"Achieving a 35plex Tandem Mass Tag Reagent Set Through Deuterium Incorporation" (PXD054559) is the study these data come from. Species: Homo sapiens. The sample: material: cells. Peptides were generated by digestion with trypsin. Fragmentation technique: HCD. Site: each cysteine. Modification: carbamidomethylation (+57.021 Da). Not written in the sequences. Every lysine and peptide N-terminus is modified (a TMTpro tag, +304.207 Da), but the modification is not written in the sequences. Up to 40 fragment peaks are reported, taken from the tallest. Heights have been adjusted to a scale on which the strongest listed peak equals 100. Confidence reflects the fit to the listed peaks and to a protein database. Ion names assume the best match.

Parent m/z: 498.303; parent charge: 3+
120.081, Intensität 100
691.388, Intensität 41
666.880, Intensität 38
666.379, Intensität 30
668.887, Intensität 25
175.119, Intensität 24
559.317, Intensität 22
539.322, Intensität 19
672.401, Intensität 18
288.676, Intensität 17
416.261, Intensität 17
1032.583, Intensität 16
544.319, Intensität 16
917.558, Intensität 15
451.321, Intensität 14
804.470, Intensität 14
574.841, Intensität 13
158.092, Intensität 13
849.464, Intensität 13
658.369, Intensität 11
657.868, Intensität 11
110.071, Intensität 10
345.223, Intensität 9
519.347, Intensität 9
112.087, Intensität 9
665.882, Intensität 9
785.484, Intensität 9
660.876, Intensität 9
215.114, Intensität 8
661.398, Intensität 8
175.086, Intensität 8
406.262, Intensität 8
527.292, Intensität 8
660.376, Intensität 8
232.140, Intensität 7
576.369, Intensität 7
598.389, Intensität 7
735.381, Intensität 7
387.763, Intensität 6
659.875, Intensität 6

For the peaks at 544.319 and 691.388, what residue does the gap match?
A difference of 147.069 is observed; it matches phenylalanine (F), residue mass 147.068.

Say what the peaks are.
175.119 → y1
232.140 → y2
345.223 → y3
416.261 → y4
544.319 → y5
691.388 → y6
804.470 → y7
917.558 → y8
1032.583 → y9
288.676 → b2(2+)
539.322 → b6(2+)
574.841 → b7(2+)
158.092 → y1-17
215.114 → y2-17
527.292 → y5-17
559.317 → b2-17
672.401 → b3-17
785.484 → b4-17
112.087 → immonium R-17
120.081 → immonium F

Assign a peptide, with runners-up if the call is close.
RDLLFQALGR (prob. 99%)